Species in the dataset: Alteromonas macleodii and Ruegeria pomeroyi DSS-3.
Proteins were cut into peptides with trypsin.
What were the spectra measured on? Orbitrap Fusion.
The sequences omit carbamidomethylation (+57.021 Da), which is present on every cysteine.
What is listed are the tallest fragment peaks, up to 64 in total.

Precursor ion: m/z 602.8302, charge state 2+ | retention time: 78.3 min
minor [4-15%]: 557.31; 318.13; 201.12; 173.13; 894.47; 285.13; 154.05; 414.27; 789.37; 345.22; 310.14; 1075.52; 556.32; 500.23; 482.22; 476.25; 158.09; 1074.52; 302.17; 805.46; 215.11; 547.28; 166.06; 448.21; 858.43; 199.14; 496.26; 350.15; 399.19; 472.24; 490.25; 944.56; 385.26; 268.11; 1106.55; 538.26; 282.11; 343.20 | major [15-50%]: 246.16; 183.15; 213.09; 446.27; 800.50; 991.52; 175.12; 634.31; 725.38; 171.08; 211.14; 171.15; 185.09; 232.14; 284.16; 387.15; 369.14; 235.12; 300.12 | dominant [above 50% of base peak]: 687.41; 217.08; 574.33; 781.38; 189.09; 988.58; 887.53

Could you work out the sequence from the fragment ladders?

Since the precursor at m/z 602.8302 has charge 2+, its neutral mass is 1203.646 Da.

The y series is read from the C-terminus and starts from water plus a proton (19.018):
y1 175.12: +156.10 = R
y2 232.14: +57.02 = G
y3 345.22: +113.08 = L/I
y4 446.27: +101.05 = T
y5 574.33: +128.06 = Q
y6 687.41: +113.08 = L/I
y7 800.50: +113.09 = L/I
y8 887.53: +87.03 = S
y9 988.58: +101.05 = T
Remainder from the last y ion to MH+: 216.07 = a gap consistent with D + T, or E + S

b-ion ladder, read starting at the N-terminus, from a single proton (1.007):
b2 217.08: +216.07 = a gap consistent with D + T, or E + S
b3 318.13: +101.05 = T

Partial sequence: {216.07}TSLLQTLGR. L is written for L/I.

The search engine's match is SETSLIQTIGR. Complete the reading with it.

216.07: SE, 216.075 by calculation
The whole peptide comes to 1203.646 Da, against 1203.646 measured.

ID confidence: 0.99
Assigned peaks:
mz,ion
175.12,y1
232.14,y2
345.22,y3
446.27,y4
574.33,y5
687.41,y6
800.50,y7
887.53,y8
988.58,y9
217.08,b2
318.13,b3
158.09,y1-NH3
215.11,y2-NH3
556.32,y5-H2O
557.31,y5-NH3
300.12,b3-H2O
387.15,b4-H2O
500.23,b5-H2O
189.09,a2
173.13,internal SL-CO
201.12,internal SL
284.16,internal TSL-H2O
302.17,internal TSL
343.20,internal IQT